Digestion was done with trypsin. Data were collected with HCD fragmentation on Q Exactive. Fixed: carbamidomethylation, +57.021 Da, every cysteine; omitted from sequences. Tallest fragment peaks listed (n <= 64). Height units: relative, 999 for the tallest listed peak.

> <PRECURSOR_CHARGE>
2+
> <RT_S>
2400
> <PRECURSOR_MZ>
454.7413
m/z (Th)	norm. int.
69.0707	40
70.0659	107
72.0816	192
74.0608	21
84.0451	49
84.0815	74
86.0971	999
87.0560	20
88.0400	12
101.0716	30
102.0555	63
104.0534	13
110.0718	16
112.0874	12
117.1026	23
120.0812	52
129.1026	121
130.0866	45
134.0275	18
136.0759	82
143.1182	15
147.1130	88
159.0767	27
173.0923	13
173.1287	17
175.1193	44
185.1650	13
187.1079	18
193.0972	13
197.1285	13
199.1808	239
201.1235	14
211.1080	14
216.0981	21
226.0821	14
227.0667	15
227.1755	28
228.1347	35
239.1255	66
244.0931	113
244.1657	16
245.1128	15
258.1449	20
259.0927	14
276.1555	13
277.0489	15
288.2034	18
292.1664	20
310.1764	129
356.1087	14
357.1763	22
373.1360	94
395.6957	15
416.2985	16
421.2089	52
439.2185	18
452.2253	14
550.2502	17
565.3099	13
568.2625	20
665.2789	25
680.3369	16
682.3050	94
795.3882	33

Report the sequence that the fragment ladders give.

Neutral precursor mass: 907.468 Da, from m/z 454.7413 at charge 2+.

The y-ion series, read from the C-terminus, with a start of 19.018 (water plus a proton):
y1 147.1130: +128.0952 = K
y2 310.1764: +163.0634 = Y
y3 439.2185: +129.0421 = E
y4 568.2625: +129.0440 = E
y5 682.3050: +114.0425 = N
y6 795.3882: +113.0832 = L/I
Whole peptide (MH+) minus the last y ion: 113.09 = L/I

Peptide matched to the spectrum: IINEEYK, computed mass 907.465 Da. The steps do not tell L from I, so the letters chosen there are not shown by the ladders.

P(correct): 0.85
Lower-ranked matches: LNLEEYK, 0.15
Marked peaks (top candidate):
84.05,E-18 immonium
84.08,K-17 immonium
86.10,L/I immonium
87.06,N immonium
102.06,E immonium
129.10,y1-18
130.09,y1-17
136.08,Y immonium
147.11,y1
199.18,a2
216.10,int NE-28
226.08,int NE-18
227.18,b2
228.13,int IN
244.09,int NE
259.09,int EE
292.17,y2-18
310.18,y2
357.18,int INE
373.14,int NEE
421.21,y3-18
439.22,y3
550.25,y4-18
568.26,y4
665.28,y5-17
682.31,y5
795.39,y6